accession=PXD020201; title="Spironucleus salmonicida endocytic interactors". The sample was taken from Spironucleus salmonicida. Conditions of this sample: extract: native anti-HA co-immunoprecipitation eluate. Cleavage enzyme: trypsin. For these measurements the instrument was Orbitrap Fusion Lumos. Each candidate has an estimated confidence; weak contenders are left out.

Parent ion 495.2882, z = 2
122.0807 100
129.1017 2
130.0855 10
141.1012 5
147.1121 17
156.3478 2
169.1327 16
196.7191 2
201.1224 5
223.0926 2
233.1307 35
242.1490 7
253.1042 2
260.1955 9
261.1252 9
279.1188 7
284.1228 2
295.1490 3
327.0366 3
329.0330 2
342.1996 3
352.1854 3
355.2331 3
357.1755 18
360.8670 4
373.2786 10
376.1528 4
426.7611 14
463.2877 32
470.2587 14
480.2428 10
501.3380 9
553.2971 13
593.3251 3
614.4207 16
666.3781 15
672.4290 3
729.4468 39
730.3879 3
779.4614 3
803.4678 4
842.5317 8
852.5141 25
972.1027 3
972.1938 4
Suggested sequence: M(ox)LDIQLIK
ID confidence: 99%
Lower-ranked matches: none close
Modified residues: oxidation on M1 | Bonds covered: 7 of 7 | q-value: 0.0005 | Order taken from the database: none
Ions assigned:
* 147.1121 = y1
* 260.1955 = y2
* 373.2786 = y3
* 501.3380 = y4
* 614.4207 = y5
* 729.4468 = y6
* 842.5317 = y7
* 261.1252 = b2
* 376.1528 = b3
* 129.1017 = y1-H2O
* 130.0855 = y1-NH3
* 553.2971 = b5-CH4SO
* 666.3781 = b6-CH4SO
* 779.4614 = b7-CH4SO
* 233.1307 = a2
* 463.2877 = precursor-CH4SO 2+
* 342.1996 = LDI internal
* 355.2331 = IQL internal
* 357.1755 = DIQ internal
* 470.2587 = LDIQ internal